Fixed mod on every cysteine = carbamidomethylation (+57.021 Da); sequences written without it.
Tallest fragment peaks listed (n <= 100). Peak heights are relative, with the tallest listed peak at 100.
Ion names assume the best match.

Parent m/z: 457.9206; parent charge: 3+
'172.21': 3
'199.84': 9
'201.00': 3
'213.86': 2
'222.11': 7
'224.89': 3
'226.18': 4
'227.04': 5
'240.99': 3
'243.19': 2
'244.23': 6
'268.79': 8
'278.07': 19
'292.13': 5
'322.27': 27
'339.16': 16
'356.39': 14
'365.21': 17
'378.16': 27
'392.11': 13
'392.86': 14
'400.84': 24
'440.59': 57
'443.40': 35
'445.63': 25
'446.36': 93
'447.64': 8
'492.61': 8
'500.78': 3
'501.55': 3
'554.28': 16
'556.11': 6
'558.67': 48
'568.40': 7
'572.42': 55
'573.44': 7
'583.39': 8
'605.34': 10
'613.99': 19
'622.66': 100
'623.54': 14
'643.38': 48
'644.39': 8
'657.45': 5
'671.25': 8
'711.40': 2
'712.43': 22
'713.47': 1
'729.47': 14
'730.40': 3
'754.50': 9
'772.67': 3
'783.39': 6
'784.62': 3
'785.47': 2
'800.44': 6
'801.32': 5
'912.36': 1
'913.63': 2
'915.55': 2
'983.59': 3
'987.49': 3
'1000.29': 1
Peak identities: y11^2 at 622.66; y5 at 572.42; y10^2 at 558.67; y6 at 643.38; y4 at 443.40; y6^2 at 322.27; b7^2 at 400.84; b6-NH3 at 712.43; b6^2 at 365.21; y5-H2O at 554.28; b6 at 729.47; b6-H2O^2 at 356.39; y7-H2O at 754.50; b5-NH3 at 583.39; y6 13C at 644.39; y5 13C at 573.44; y2 at 244.23; b7 at 800.44; y2-H2O at 226.18; b6 13C at 730.40; b9-NH3 at 983.59; y7 at 772.67; b9^2 at 500.78; b6-H2O at 711.40; y8 at 915.55; b6-NH3 13C at 713.47
Suggested sequence: KKAEE(me)EAEAKPK
Probability: 0.65
Could also be: KKAEEE(me)AEAKPK, 0.15; KKAE(me)EEAEAKPK, 0.10
The fragments leave the site open.
Protein's organism: Homo sapiens
Measured neutral mass: 1370.740 Da

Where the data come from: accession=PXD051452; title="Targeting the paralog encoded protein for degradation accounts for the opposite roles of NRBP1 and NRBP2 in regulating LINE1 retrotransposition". The sample originates from Homo sapiens. Sample details: strain: MCF-7; material: cells; extract: immunoprecipitate, in-gel trypsin digest. The proteins were cleaved with trypsin. Fragment tolerance: 0.5 m/z.